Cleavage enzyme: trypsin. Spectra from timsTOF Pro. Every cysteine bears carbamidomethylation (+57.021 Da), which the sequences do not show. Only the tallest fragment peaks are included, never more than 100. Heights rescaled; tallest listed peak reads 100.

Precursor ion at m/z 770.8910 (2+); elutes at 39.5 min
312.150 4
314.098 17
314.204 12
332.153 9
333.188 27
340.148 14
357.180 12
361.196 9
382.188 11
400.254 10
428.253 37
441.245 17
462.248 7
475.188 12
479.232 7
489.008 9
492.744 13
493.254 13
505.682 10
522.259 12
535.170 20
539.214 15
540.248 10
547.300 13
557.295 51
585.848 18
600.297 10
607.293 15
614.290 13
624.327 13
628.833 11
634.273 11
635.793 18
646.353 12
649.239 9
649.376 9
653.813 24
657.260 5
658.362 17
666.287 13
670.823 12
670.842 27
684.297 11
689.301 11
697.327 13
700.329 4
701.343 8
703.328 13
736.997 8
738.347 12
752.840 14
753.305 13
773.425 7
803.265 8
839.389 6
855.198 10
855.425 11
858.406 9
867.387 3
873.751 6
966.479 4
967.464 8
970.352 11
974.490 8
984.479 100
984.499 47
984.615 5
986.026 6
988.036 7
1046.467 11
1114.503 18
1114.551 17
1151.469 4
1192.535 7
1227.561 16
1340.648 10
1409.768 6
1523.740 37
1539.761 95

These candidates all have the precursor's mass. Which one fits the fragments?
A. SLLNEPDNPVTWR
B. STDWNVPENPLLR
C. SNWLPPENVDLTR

Answer: A (SLLNEPDNPVTWR). Matches among the b and y ions: 12 for A, 0 for B and 0 for C.

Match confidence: confident, 99%
Labelled peaks: 361.20 is y2, 462.25 is y3, 658.36 is y5, 984.50 is y8, 492.74 is y8(2+), 1227.56 is y10, 614.29 is y10(2+), 1340.65 is y11, 670.84 is y11(2+), 314.20 is b3, 428.25 is b4, 557.30 is b5, 966.48 is y8-18, 967.46 is y8-17, 400.25 is a4